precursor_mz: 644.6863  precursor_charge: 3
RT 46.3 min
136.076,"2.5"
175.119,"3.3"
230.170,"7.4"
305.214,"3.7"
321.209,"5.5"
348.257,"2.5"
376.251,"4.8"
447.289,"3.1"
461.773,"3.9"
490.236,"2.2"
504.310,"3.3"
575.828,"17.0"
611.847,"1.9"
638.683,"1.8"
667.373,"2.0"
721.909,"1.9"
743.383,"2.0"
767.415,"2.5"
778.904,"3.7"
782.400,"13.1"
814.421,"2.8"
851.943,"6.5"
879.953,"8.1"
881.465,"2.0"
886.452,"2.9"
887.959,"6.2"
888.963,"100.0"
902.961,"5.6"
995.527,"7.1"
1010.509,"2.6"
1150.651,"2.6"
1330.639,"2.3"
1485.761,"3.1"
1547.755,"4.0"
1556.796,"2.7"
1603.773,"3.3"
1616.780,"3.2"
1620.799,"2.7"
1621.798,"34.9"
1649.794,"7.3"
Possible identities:
- [+304.2071]-AAGYDVEK[+304.2071]NNSR (very strong, 99%)
Modifications: a TMTpro tag on the N-terminus and a TMTpro tag on K8 | Error: +0.7 ppm | Bonds covered: 9 of 11 | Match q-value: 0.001 | Neutral mass: 1931.037 Da | Specificity: one end was not made by the enzyme
Fragment matches:
immonium Y: 136.076
y1: 175.119
cleaved tag: 305.214
a1: 348.257
b1: 376.251
b2: 447.289
y5^2: 461.773
y4: 490.236
b3: 504.310
y7^2: 575.828
prec-H2O^3: 638.683
b4: 667.373
b8^2: 721.909
y10^2: 743.383
y11^2: 778.904
b5: 782.400
b6: 881.465
b7: 1010.509
y7: 1150.651
y10: 1485.761
y11: 1556.796

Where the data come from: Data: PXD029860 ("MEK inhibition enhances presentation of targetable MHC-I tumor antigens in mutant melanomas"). Taxon: Homo sapiens. The study asks how MEK inhibition changes the repertoire of MHC-I-presented peptides in NRAS or BRAF mutant melanoma cell lines. Quantitative immunopeptidomics, with ubiquitination and protein expression profiling, compared MEK inhibitor-treated cells with controls to find upregulated tumor antigens that can then be targeted with pMHC-specific T cell engagers and antibody drug conjugates. Digestion protease: trypsin. Measured on Orbitrap Exploris 480 (HCD).